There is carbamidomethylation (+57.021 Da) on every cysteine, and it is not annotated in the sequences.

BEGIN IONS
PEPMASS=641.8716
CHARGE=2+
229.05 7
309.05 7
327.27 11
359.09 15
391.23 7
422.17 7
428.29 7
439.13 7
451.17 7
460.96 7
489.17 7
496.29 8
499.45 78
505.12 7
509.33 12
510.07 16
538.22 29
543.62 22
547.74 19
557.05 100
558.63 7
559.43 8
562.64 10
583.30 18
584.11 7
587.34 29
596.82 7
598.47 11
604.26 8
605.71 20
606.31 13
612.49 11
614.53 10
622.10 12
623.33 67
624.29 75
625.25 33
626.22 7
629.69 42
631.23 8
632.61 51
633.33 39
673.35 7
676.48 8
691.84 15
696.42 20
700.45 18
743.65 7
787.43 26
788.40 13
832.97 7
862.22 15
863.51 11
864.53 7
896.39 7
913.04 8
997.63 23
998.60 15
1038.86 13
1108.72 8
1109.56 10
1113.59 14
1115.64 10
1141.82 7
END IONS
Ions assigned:
| m/z | ion |
|---|---|
| 359.09 | y3 +LAR |
| 587.34 | y5 +DL |
| 700.45 | y6 +L |
| 787.43 | y7 +S |
| 997.63 | y9 +PI |
| 499.45 | y9++ |
| 557.05 | y10++ +D |
| 496.29 | b5 |
| 583.30 | b6 +S |
| 696.42 | b7 +L |
| 1108.72 | b11 |
| 229.05 | y2-NH3 |
| 632.61 | precursor-H2O++ |
| 584.11 | b6 M+1 |
| 788.40 | y7 M+1 |
| 998.60 | y9 M+1 |
Candidate peptides: {"GIDPISLDLLAR": "99%"}
Modifications: none | Chemical formula: C57H99N15O18 | Calculated monoisotopic mass: 1281.7293 Da | Matched intensity: 38% | Backbone bonds with an ion: 7 of 11 | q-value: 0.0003 | Source protein: Uncharacterized protein (KP509_16G067100, A0A8T2T2W1) | Precursor neutral mass: 1281.729 Da

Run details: Origin (species): Ceratopteris richardii. Sample details: run type: fraction series; material: frond extract; extract: native extract, size exclusion chromatography. The peptides come from proteins digested with trypsin. For these measurements the instrument was Orbitrap Fusion. Expect fragment mass errors of up to 0.5 m/z.